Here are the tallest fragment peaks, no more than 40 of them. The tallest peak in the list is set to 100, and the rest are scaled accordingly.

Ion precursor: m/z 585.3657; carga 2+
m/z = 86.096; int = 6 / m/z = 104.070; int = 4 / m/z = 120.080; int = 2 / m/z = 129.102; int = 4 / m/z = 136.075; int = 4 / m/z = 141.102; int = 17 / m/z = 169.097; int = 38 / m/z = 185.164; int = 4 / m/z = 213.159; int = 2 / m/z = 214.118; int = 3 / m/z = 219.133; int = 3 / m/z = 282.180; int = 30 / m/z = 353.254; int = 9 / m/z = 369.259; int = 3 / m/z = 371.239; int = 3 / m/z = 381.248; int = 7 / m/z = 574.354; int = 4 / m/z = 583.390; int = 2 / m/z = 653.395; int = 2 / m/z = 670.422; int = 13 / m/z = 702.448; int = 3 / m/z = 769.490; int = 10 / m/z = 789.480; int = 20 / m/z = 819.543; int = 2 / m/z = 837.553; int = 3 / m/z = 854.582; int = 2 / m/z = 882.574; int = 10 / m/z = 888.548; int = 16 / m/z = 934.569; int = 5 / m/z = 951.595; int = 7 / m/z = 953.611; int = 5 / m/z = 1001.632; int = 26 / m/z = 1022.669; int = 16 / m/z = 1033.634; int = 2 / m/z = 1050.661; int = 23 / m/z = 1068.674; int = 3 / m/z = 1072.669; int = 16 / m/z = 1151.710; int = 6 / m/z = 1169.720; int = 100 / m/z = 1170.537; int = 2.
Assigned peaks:
  86.096 imm(L/I)
  141.102 a2
  169.097 b2
  185.164 LV-CO internal
  213.159 LV internal
  214.118 NV internal
  219.133 y2
  282.180 b3
  353.254 a4
  381.248 b4
  574.354 y5
  702.448 y6
  789.480 y7
  819.543 b8-H2O
  837.553 b8
  888.548 y8
  934.569 b9-NH3
  951.595 b9
  1001.632 y9
  1022.669 a10
  1033.634 b10-NH3
  1050.661 b10
  1072.669 y10
  1169.720 precursor
Putative peptide: PALVSKKLNVT (very strong)
Modified residues: none | Calculated monoisotopic mass: 1168.7180 Da | Precursor error: -0.9 ppm | Matched intensity: 83% | Protein match: Alpha-enolase (ENO1, P06733) | Species: Homo sapiens

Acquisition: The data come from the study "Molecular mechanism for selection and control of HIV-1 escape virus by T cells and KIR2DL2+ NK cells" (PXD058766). Species in the dataset: Homo sapiens and Human immunodeficiency virus 1. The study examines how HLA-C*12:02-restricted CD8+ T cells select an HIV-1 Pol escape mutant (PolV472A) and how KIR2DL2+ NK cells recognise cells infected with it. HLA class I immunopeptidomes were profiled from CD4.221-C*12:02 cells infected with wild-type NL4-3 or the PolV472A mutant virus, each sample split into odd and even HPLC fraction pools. The sample: strain: CD4.221-C*12:02; material: B lymphoblastoid cells; treatment: HIV-1 NL4-3 infection; genotype: virus wild type; time: 3 days post infection; extract: HLA class I peptides (W6/32 immunoprecipitation); fraction: even fraction pool. There was no protease digestion in this experiment. The spectra were recorded on Q Exactive HF.